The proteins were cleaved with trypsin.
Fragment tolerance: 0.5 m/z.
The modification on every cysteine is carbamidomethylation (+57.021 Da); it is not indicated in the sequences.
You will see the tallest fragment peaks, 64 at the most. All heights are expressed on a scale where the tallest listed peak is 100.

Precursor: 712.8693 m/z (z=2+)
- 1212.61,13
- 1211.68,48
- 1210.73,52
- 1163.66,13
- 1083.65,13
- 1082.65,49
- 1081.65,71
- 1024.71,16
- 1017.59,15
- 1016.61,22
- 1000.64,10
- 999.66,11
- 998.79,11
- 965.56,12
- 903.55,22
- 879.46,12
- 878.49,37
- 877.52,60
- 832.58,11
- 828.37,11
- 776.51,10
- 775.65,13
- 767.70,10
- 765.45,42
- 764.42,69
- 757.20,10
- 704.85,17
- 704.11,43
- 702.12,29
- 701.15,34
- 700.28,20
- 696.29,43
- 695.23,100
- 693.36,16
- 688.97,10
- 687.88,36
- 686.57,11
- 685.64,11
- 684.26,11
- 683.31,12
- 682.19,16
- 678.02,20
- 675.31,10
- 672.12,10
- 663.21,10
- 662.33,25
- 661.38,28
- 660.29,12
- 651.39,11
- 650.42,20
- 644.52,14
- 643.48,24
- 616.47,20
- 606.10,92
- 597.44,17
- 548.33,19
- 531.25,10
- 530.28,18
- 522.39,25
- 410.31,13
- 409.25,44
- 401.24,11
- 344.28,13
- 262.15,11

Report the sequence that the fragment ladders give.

The precursor at m/z 712.8693 with charge 2+ has a neutral mass of 1423.724 Da.

We read the y series from the C-terminus, starting from water plus a proton (19.018):
y2 262.15: +243.13 = a gap, perhaps D + K/Q, or E + N, or G + W, or R + S
y3 409.25: +147.10 = F
y4 522.39: +113.14 = L/I
y5 650.42: +128.03 = K/Q
y6 764.42: +114.00 = N
y7 877.52: +113.10 = L/I
y8 1024.71: +147.19 = F
y9 1081.65: +56.94 = G
y10 1210.73: +129.08 = E
Subtracting the last y ion from MH+: 214.00 = a gap, perhaps D + V, or L/I + T

b series read N-terminus first; origin at a proton (1.007):
b 344.28: +343.27 = a stretch of undetermined residues
b 401.24: +56.96 = G
b 548.33: +147.09 = F
b 661.38: +113.05 = L/I
b 903.55: +242.17 = a gap, perhaps E + L/I, or K/Q + N
b 1016.61: +113.06 = L/I
b 1163.66: +147.05 = F
MH+ less water exceeds the last b ion by 243.06, corresponding to a gap, perhaps D + K/Q, or E + N, or G + W, or R + S

Together the steps give [gap 214.00]EGFLN(K/Q)LF[gap 243.13], with each open stretch written as its mass. Read L as L or I.

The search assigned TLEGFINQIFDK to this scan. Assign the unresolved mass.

TL accounts for the 214.00 gap (calc. 214.132).
DK accounts for the 243.13 gap (calc. 243.122).
Calculated mass 1423.735 Da; observed 1423.724 Da.

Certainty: 99%
Fragment matches: 262.15 is y(2); 344.28 is b(3); 401.24 is b(4); 409.25 is y(3); 410.31 is y(3) isotope; 522.39 is y(4); 530.28 is b(5)-H2O; 548.33 is b(5); 606.10 is y(10)++; 643.48 is b(6)-H2O; 650.42 is y(5); 651.39 is y(5) isotope; 661.38 is b(6); 704.11 is p-H2O++; 764.42 is y(6); 765.45 is y(6) isotope; 877.52 is y(7); 878.49 is y(7) isotope; 903.55 is b(8); 1016.61 is b(9); 1017.59 is b(9) isotope; 1024.71 is y(8); 1081.65 is y(9); 1082.65 is y(9) isotope; 1163.66 is b(10); 1210.73 is y(10); 1211.68 is y(10) isotope